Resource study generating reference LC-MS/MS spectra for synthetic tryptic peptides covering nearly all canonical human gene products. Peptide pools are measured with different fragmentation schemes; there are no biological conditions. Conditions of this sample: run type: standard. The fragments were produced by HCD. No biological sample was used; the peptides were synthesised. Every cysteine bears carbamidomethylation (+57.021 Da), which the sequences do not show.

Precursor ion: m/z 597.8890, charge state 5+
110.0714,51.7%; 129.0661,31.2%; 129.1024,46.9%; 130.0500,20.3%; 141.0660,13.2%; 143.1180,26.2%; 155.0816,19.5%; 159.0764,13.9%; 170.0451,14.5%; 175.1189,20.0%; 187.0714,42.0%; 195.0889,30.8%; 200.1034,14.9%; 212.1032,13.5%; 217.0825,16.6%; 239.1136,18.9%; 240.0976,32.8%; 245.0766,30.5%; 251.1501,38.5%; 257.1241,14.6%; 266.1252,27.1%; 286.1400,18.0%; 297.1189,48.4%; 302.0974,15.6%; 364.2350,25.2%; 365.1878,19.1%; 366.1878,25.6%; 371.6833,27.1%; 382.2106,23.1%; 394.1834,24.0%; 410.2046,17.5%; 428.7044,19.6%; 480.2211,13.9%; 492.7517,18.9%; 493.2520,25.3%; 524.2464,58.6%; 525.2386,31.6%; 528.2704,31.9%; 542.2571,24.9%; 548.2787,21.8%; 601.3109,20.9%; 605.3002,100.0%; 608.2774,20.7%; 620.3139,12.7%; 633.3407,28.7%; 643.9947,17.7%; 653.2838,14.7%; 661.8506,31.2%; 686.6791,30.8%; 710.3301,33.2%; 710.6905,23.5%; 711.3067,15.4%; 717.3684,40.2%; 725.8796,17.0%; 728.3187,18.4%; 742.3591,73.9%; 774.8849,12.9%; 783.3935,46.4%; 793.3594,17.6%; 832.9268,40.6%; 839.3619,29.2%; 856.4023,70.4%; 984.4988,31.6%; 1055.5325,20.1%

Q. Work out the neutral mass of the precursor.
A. With 1.00728 as the proton mass, (m/z − 1.00728) × 5 = 2984.409 Da.

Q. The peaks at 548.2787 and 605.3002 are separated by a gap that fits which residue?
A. The gap equals 57.0215 and corresponds to glycine (G), which has a residue mass of 57.0215.

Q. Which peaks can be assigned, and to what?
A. 110.0714 Imm-H, 129.0661 internal-AG, 141.0660 internal-GT-H2O, 155.0816 internal-GP, 159.0764 internal-GT, 175.1189 y1, 187.0714 internal-EG, 195.0889 internal-GH, 200.1034 internal-AGA, 217.0825 internal-DE-CO, 239.1136 b2-H2O, 240.0976 b2-NH3, 245.0766 internal-DE, 257.1241 b2, 266.1252 internal-AGH, 286.1400 y8+++, 297.1189 b3-NH3, 302.0974 internal-DEG, 371.6833 y7++, 410.2046 b4-NH3, 428.7044 y8++, 480.2211 internal-HVDQ, 492.7517 y9++, 524.2464 b5-H2O, 528.2704 y10++, 542.2571 b5, 548.2787 y5, 601.3109 y17+++, 605.3002 y6, 620.3139 y18+++, 633.3407 y12++, 643.9947 y19+++, 653.2838 b6-H2O, 661.8506 y13++, 686.6791 y21+++, 717.3684 y14-NH3++, 725.8796 y14++, 728.3187 b7, 742.3591 y7, 774.8849 y15-NH3++, 783.3935 y15++, 832.9268 y16++, 856.4023 y8, 984.4988 y9, 1055.5325 y10

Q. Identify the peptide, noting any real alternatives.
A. QQGLDEGEAGAAGHVDQGPLAKNHGSQGTR, firm

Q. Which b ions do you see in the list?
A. b2, b5 and b7.